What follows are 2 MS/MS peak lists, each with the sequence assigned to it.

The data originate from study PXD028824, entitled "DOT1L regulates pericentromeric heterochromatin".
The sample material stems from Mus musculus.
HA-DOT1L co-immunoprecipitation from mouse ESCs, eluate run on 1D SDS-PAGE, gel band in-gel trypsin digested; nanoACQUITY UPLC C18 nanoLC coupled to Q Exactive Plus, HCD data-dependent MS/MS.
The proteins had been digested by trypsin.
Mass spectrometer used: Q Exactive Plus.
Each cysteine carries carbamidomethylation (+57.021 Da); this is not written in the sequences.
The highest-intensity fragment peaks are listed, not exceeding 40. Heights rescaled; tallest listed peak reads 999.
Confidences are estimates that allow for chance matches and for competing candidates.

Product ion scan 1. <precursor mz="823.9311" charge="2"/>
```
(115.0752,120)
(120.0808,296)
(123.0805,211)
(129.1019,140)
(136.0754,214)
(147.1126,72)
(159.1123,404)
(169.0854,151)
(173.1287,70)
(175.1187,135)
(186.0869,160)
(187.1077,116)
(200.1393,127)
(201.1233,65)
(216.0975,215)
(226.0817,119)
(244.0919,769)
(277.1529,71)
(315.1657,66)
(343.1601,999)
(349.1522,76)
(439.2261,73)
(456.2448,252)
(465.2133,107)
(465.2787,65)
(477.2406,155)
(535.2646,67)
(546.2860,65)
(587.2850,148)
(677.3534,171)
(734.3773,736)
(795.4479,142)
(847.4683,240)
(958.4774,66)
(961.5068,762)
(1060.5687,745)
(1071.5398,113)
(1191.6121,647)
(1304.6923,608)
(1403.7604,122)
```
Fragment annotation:
175.1187,y1 +R
477.2406,y5
677.3534,y7 +SL
734.3773,y8 +G
847.4683,y9 +I
961.5068,y10 +N
1060.5687,y11 +V
1191.6121,y12 +M
1304.6923,y13 +L
1403.7604,y14 +V
244.0919,b2 +NE
343.1601,b3 +V
456.2448,b4 +L
587.2850,b5 +M
226.0817,b2-18
216.0975,a2
315.1657,a3
173.1287,internal-SL-28
201.1233,internal-SL
Rank 1: NEVLMVNIGSLSTGGR - very high
Calculated mass: 1645.8458 Da | Backbone bonds with an ion: 10 of 15 | Neutral mass: 1645.848 Da

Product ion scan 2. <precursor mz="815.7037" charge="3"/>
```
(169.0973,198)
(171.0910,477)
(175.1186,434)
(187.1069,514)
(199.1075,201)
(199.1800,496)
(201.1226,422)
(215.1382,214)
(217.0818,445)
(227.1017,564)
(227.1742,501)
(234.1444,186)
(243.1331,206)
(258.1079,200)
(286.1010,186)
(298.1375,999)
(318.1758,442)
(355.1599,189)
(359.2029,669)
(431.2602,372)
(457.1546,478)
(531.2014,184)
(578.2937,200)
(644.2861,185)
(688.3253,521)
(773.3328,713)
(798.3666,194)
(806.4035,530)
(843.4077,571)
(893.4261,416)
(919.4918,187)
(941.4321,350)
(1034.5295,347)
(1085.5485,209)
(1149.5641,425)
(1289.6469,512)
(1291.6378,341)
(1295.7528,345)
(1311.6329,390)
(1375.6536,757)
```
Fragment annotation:
318.1758,y3 +GNK
431.2602,y4 +L
578.2937,y5 +M(+15.99)
806.4035,y7 +DI
919.4918,y8 +L
1034.5295,y9 +D
1149.5641,y10 +D
1375.6536,y12 +PE
688.3253,y12^2
243.1331,b2 +IE
644.2861,b6
773.3328,b7 +E
941.4321,b9 +PA
1085.5485,y10-64
215.1382,a2
298.1375,internal-EPA
355.1599,internal-QEP
457.1546,internal-PEDD
Rank 1: IESDAQEPAEPEDDLDIM(+15.99)LGNK - very high
Calculated mass: 2444.0901 Da | Backbone bonds with an ion: 12 of 21 | Source protein: Eukaryotic translation initiation factor 2 subunit 2 (Eif2s2, Q99L45) | Neutral mass: 2444.089 Da